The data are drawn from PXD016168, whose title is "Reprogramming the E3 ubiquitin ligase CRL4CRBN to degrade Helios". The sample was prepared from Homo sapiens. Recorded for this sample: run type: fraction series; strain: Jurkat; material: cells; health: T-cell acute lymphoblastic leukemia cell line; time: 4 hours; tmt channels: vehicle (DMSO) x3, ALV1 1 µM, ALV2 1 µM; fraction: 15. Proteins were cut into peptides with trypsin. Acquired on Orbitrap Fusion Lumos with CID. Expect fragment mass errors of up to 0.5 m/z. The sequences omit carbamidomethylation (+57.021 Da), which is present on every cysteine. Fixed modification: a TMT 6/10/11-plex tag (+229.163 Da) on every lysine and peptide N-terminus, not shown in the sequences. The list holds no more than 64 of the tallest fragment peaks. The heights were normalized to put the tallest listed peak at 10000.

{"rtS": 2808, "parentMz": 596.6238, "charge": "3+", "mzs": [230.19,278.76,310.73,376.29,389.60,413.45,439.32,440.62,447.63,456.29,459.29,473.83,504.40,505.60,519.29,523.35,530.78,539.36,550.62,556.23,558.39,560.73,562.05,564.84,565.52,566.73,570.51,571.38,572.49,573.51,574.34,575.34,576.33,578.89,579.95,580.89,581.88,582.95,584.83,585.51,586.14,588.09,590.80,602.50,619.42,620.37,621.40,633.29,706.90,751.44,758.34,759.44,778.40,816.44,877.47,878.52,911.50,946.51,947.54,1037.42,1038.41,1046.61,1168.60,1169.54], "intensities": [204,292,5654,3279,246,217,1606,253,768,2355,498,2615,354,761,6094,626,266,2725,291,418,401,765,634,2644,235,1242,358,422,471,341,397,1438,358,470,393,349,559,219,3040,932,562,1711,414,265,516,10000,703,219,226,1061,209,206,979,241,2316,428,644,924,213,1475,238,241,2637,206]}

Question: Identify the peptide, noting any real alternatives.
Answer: QM[Oxidation]DSAVCMPM[Oxidation]K
How sure: 99%
Other contenders: none

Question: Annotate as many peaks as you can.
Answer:
y3++ or b3++	310.73
y1	376.29
b6++	439.32
y5++	456.29
b7++	519.29
y2	523.35
y8++ or b8++	584.83
y3 or b3	620.37
y4	751.44
b5	778.40
b6	877.47
b6 isotope	878.52
y5	911.50
b7	1037.42
b7 isotope	1038.41
y8 or b8	1168.60